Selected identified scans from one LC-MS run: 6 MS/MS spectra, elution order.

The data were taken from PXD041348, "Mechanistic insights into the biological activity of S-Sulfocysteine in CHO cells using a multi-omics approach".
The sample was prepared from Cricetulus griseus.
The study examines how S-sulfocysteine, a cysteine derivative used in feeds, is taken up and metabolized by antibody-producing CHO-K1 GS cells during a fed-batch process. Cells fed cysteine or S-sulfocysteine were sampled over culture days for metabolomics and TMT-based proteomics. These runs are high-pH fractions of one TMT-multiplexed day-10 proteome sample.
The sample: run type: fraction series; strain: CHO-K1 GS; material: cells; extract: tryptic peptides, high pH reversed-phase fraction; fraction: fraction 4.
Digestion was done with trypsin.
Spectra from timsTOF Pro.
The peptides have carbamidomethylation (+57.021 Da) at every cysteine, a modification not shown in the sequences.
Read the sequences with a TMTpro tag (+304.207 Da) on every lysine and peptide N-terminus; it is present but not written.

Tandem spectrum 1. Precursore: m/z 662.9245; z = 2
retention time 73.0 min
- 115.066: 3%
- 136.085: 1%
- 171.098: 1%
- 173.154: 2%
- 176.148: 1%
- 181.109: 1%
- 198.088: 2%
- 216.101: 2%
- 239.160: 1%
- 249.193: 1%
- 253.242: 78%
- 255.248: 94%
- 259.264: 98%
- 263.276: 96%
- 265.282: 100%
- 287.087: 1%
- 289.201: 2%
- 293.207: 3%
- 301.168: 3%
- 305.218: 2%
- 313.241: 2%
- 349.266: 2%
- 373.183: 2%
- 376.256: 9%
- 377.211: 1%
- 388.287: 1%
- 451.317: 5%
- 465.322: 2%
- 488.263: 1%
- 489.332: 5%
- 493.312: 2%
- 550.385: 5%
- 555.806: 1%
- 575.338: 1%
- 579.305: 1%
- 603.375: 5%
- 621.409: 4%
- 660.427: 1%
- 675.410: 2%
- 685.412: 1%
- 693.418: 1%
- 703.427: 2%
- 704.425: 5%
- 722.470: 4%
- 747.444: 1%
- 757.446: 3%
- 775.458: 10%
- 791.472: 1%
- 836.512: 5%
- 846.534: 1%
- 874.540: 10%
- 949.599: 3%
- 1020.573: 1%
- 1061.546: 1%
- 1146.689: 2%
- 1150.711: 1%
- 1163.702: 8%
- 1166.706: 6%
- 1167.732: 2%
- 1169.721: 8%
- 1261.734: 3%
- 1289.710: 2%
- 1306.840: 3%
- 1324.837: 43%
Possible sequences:
#1 AINTAVK [highly likely, 90%]
Elemental formula: C47[13C]14H107N11[15N]4O16
Cleavages seen: 6 of 6
Order taken from the database: none
Peak assignments:
- 115.066: 3% n/a
- 136.085: 1% n/a
- 171.098: 1% n/a
- 173.154: 2% n/a
- 176.148: 1% n/a
- 181.109: 1% n/a
- 198.088: 2% n/a
- 216.101: 2% n/a
- 239.160: 1% n/a
- 249.193: 1% n/a
- 253.242: 78% n/a
- 255.248: 94% n/a
- 259.264: 98% n/a
- 263.276: 96% n/a
- 265.282: 100% n/a
- 287.087: 1% n/a
- 289.201: 2% n/a
- 293.207: 3% n/a
- 301.168: 3% n/a
- 305.218: 2% n/a
- 313.241: 2% n/a
- 349.266: 2% n/a
- 373.183: 2% n/a
- 376.256: 9% n/a
- 377.211: 1% n/a
- 388.287: 1% n/a
- 451.317: 5% y1
- 465.322: 2% n/a
- 488.263: 1% n/a
- 489.332: 5% b2
- 493.312: 2% n/a
- 550.385: 5% y2
- 555.806: 1% n/a
- 575.338: 1% n/a
- 579.305: 1% n/a
- 603.375: 5% b3
- 621.409: 4% n/a
- 660.427: 1% n/a
- 675.410: 2% n/a
- 685.412: 1% n/a
- 693.418: 1% n/a
- 703.427: 2% n/a
- 704.425: 5% b4
- 722.470: 4% y4
- 747.444: 1% n/a
- 757.446: 3% b5-H2O
- 775.458: 10% b5
- 791.472: 1% n/a
- 836.512: 5% y5
- 846.534: 1% n/a
- 874.540: 10% n/a
- 949.599: 3% y6
- 1020.573: 1% n/a
- 1061.546: 1% n/a
- 1146.689: 2% n/a
- 1150.711: 1% n/a
- 1163.702: 8% n/a
- 1166.706: 6% n/a
- 1167.732: 2% n/a
- 1169.721: 8% n/a
- 1261.734: 3% n/a
- 1289.710: 2% n/a
- 1306.840: 3% n/a
- 1324.837: 43% precursor

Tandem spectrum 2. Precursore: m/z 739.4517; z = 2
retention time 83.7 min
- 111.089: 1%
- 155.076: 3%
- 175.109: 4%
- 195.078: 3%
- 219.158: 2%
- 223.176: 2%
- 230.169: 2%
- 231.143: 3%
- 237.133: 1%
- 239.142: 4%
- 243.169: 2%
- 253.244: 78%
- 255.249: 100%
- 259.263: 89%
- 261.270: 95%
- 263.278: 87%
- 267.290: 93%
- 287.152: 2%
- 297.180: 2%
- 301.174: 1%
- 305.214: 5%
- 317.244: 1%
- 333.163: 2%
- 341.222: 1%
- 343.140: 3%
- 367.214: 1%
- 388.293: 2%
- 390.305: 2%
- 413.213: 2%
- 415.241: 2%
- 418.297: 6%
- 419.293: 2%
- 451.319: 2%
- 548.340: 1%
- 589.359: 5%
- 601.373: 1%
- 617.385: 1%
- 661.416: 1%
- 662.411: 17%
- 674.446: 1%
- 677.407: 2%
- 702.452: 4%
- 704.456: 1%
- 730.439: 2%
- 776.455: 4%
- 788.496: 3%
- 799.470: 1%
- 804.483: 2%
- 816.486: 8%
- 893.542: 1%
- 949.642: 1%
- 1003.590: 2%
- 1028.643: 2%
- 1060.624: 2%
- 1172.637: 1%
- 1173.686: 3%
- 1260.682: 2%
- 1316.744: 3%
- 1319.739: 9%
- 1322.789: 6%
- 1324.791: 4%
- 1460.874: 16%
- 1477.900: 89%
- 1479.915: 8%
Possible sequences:
#1 VANLNNPK [highly likely, 90%]
Elemental formula: C53[13C]14H114N14[15N]4O18
Cleavages seen: 5 of 7
Order taken from the database: V1-A2, N6-P7
Peak assignments:
- 111.089: 1% n/a
- 155.076: 3% n/a
- 175.109: 4% n/a
- 195.078: 3% n/a
- 219.158: 2% n/a
- 223.176: 2% n/a
- 230.169: 2% n/a
- 231.143: 3% n/a
- 237.133: 1% n/a
- 239.142: 4% n/a
- 243.169: 2% n/a
- 253.244: 78% n/a
- 255.249: 100% n/a
- 259.263: 89% n/a
- 261.270: 95% n/a
- 263.278: 87% n/a
- 267.290: 93% n/a
- 287.152: 2% n/a
- 297.180: 2% n/a
- 301.174: 1% n/a
- 305.214: 5% cleaved tag
- 317.244: 1% n/a
- 333.163: 2% n/a
- 341.222: 1% n/a
- 343.140: 3% n/a
- 367.214: 1% n/a
- 388.293: 2% n/a
- 390.305: 2% n/a
- 413.213: 2% n/a
- 415.241: 2% n/a
- 418.297: 6% n/a
- 419.293: 2% n/a
- 451.319: 2% y1
- 548.340: 1% n/a
- 589.359: 5% b3
- 601.373: 1% n/a
- 617.385: 1% n/a
- 661.416: 1% n/a
- 662.411: 17% y3
- 674.446: 1% a4
- 677.407: 2% n/a
- 702.452: 4% b4
- 704.456: 1% n/a
- 730.439: 2% precursor-H2O(2+)
- 776.455: 4% y4
- 788.496: 3% a5
- 799.470: 1% b5-NH3
- 804.483: 2% n/a
- 816.486: 8% b5
- 893.542: 1% n/a
- 949.642: 1% n/a
- 1003.590: 2% y6
- 1028.643: 2% n/a
- 1060.624: 2% n/a
- 1172.637: 1% n/a
- 1173.686: 3% n/a
- 1260.682: 2% n/a
- 1316.744: 3% n/a
- 1319.739: 9% n/a
- 1322.789: 6% n/a
- 1324.791: 4% n/a
- 1460.874: 16% n/a
- 1477.900: 89% precursor
- 1479.915: 8% n/a

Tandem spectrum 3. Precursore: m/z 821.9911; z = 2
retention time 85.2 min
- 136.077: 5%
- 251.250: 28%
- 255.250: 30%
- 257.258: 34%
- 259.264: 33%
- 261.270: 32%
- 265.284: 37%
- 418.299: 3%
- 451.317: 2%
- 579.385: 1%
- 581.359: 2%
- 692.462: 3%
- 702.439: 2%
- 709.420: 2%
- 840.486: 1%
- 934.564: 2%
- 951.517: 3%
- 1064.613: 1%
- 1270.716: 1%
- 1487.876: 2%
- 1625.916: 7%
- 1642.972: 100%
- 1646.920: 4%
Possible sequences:
#1 LYQNQLQK [highly likely, 90%]
Elemental formula: C62[13C]14H125N15[15N]4O20
Cleavages seen: 6 of 7
From protein: Torsin (Tor1b, A0A8C2N1C1)
Order taken from the database: N4-Q5
Peak assignments:
- 136.077: 5% Y immonium
- 251.250: 28% n/a
- 255.250: 30% n/a
- 257.258: 34% n/a
- 259.264: 33% n/a
- 261.270: 32% n/a
- 265.284: 37% n/a
- 418.299: 3% b1
- 451.317: 2% y1
- 579.385: 1% y2
- 581.359: 2% b2
- 692.462: 3% y3
- 702.439: 2% n/a
- 709.420: 2% b3
- 840.486: 1% n/a
- 934.564: 2% y5
- 951.517: 3% b5
- 1064.613: 1% b6
- 1270.716: 1% n/a
- 1487.876: 2% n/a
- 1625.916: 7% n/a
- 1642.972: 100% precursor
- 1646.920: 4% n/a

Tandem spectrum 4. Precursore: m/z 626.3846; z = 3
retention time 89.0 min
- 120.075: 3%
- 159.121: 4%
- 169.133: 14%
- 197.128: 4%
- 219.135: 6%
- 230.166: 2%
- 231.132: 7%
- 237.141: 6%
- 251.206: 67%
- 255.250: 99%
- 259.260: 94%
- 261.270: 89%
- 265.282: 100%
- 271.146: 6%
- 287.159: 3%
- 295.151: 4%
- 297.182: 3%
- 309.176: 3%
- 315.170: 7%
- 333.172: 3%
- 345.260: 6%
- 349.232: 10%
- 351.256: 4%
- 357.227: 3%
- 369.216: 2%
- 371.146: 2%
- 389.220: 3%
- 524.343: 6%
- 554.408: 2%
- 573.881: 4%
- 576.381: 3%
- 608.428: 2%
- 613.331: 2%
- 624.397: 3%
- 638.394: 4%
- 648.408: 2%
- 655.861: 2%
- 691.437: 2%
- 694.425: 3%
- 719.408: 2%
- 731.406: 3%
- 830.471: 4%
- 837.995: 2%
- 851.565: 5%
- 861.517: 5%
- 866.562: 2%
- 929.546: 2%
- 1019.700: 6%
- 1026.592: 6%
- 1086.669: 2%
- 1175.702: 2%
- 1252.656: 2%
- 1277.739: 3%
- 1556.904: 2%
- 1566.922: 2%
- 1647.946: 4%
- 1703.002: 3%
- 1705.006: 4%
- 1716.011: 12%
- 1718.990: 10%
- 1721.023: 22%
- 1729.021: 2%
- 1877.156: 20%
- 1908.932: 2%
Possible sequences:
#1 KNPVVTQLVDR [highly likely, 90%]
Elemental formula: C71[13C]14H147N19[15N]4O23
Cleavages seen: 7 of 10
Order taken from the database: K1-N2, Q7-L8, V9-D10
Peak assignments:
- 120.075: 3% n/a
- 159.121: 4% n/a
- 169.133: 14% n/a
- 197.128: 4% n/a
- 219.135: 6% n/a
- 230.166: 2% n/a
- 231.132: 7% n/a
- 237.141: 6% n/a
- 251.206: 67% n/a
- 255.250: 99% n/a
- 259.260: 94% n/a
- 261.270: 89% n/a
- 265.282: 100% n/a
- 271.146: 6% n/a
- 287.159: 3% n/a
- 295.151: 4% n/a
- 297.182: 3% n/a
- 309.176: 3% n/a
- 315.170: 7% n/a
- 333.172: 3% n/a
- 345.260: 6% n/a
- 349.232: 10% n/a
- 351.256: 4% n/a
- 357.227: 3% n/a
- 369.216: 2% n/a
- 371.146: 2% n/a
- 389.220: 3% y3
- 524.343: 6% b4(2+)
- 554.408: 2% n/a
- 573.881: 4% b5(2+)
- 576.381: 3% n/a
- 608.428: 2% n/a
- 613.331: 2% y5-NH3
- 624.397: 3% b6(2+)
- 638.394: 4% n/a
- 648.408: 2% n/a
- 655.861: 2% n/a
- 691.437: 2% n/a
- 694.425: 3% n/a
- 719.408: 2% n/a
- 731.406: 3% y6
- 830.471: 4% y7
- 837.995: 2% n/a
- 851.565: 5% b2
- 861.517: 5% n/a
- 866.562: 2% n/a
- 929.546: 2% y8
- 1019.700: 6% n/a
- 1026.592: 6% y9
- 1086.669: 2% n/a
- 1175.702: 2% n/a
- 1252.656: 2% n/a
- 1277.739: 3% n/a
- 1556.904: 2% n/a
- 1566.922: 2% n/a
- 1647.946: 4% n/a
- 1703.002: 3% b10
- 1705.006: 4% n/a
- 1716.011: 12% n/a
- 1718.990: 10% n/a
- 1721.023: 22% n/a
- 1729.021: 2% n/a
- 1877.156: 20% precursor
- 1908.932: 2% n/a

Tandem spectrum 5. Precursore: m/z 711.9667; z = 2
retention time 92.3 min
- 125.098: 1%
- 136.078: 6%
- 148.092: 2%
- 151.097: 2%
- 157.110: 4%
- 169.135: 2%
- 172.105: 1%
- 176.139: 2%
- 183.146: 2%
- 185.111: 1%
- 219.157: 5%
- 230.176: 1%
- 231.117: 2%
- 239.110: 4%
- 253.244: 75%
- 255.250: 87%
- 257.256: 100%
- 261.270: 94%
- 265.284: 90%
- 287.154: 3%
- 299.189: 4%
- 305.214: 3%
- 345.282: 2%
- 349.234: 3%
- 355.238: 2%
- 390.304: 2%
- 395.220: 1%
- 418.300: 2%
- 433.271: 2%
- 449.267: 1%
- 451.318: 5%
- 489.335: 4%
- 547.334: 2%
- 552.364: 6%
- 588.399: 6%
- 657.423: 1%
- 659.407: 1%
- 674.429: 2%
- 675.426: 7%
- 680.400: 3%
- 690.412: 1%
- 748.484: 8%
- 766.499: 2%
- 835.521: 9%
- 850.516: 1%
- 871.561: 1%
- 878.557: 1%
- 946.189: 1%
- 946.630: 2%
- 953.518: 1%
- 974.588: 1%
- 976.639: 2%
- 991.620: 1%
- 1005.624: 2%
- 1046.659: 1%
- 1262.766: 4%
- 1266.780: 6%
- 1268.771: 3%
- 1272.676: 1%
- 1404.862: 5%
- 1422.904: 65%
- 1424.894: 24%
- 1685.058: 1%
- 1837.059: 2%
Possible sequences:
#1 IAVSPVTK [highly likely, 90%]
Elemental formula: C53[13C]14H117N11[15N]4O17
Cleavages seen: 6 of 7
Order taken from the database: P5-V6
Peak assignments:
- 125.098: 1% n/a
- 136.078: 6% n/a
- 148.092: 2% n/a
- 151.097: 2% n/a
- 157.110: 4% n/a
- 169.135: 2% n/a
- 172.105: 1% n/a
- 176.139: 2% n/a
- 183.146: 2% n/a
- 185.111: 1% n/a
- 219.157: 5% n/a
- 230.176: 1% n/a
- 231.117: 2% n/a
- 239.110: 4% n/a
- 253.244: 75% n/a
- 255.250: 87% n/a
- 257.256: 100% n/a
- 261.270: 94% n/a
- 265.284: 90% n/a
- 287.154: 3% n/a
- 299.189: 4% n/a
- 305.214: 3% cleaved tag
- 345.282: 2% n/a
- 349.234: 3% n/a
- 355.238: 2% n/a
- 390.304: 2% a1
- 395.220: 1% n/a
- 418.300: 2% b1
- 433.271: 2% n/a
- 449.267: 1% n/a
- 451.318: 5% y1
- 489.335: 4% b2
- 547.334: 2% n/a
- 552.364: 6% y2
- 588.399: 6% b3
- 657.423: 1% b4-H2O
- 659.407: 1% n/a
- 674.429: 2% n/a
- 675.426: 7% b4
- 680.400: 3% n/a
- 690.412: 1% n/a
- 748.484: 8% y4
- 766.499: 2% n/a
- 835.521: 9% y5
- 850.516: 1% n/a
- 871.561: 1% b6
- 878.557: 1% n/a
- 946.189: 1% n/a
- 946.630: 2% n/a
- 953.518: 1% n/a
- 974.588: 1% n/a
- 976.639: 2% n/a
- 991.620: 1% n/a
- 1005.624: 2% y7
- 1046.659: 1% n/a
- 1262.766: 4% n/a
- 1266.780: 6% n/a
- 1268.771: 3% n/a
- 1272.676: 1% n/a
- 1404.862: 5% n/a
- 1422.904: 65% precursor
- 1424.894: 24% n/a
- 1685.058: 1% n/a
- 1837.059: 2% n/a

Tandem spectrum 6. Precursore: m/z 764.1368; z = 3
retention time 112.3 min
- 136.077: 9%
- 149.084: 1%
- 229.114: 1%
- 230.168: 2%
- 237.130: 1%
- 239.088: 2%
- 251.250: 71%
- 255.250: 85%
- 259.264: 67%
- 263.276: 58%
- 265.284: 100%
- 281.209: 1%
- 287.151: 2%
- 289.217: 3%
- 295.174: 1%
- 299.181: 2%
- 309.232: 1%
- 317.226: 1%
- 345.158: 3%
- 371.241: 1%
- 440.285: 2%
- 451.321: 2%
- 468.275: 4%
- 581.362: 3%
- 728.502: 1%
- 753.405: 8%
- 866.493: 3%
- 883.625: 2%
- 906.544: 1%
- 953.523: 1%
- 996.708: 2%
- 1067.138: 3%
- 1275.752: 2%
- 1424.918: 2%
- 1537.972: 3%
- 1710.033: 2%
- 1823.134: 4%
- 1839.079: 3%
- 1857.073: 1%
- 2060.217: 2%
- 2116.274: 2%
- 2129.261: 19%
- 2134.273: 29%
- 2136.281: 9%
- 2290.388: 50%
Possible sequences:
#1 YLGDLSGGQVLKK [highly likely, 90%]
Elemental formula: C86[13C]21H179N19[15N]6O28
Cleavages seen: 8 of 12
Order taken from the database: G3-D4, G7-V10
Peak assignments:
- 136.077: 9% Y immonium
- 149.084: 1% n/a
- 229.114: 1% n/a
- 230.168: 2% n/a
- 237.130: 1% n/a
- 239.088: 2% n/a
- 251.250: 71% n/a
- 255.250: 85% n/a
- 259.264: 67% n/a
- 263.276: 58% n/a
- 265.284: 100% n/a
- 281.209: 1% n/a
- 287.151: 2% n/a
- 289.217: 3% n/a
- 295.174: 1% n/a
- 299.181: 2% n/a
- 309.232: 1% n/a
- 317.226: 1% n/a
- 345.158: 3% n/a
- 371.241: 1% n/a
- 440.285: 2% a1
- 451.321: 2% y1
- 468.275: 4% b1
- 581.362: 3% b2
- 728.502: 1% n/a
- 753.405: 8% b4
- 866.493: 3% b5
- 883.625: 2% y2
- 906.544: 1% n/a
- 953.523: 1% b6
- 996.708: 2% y3
- 1067.138: 3% n/a
- 1275.752: 2% n/a
- 1424.918: 2% y8
- 1537.972: 3% y9
- 1710.033: 2% y11
- 1823.134: 4% y12
- 1839.079: 3% n/a
- 1857.073: 1% n/a
- 2060.217: 2% n/a
- 2116.274: 2% n/a
- 2129.261: 19% n/a
- 2134.273: 29% n/a
- 2136.281: 9% n/a
- 2290.388: 50% precursor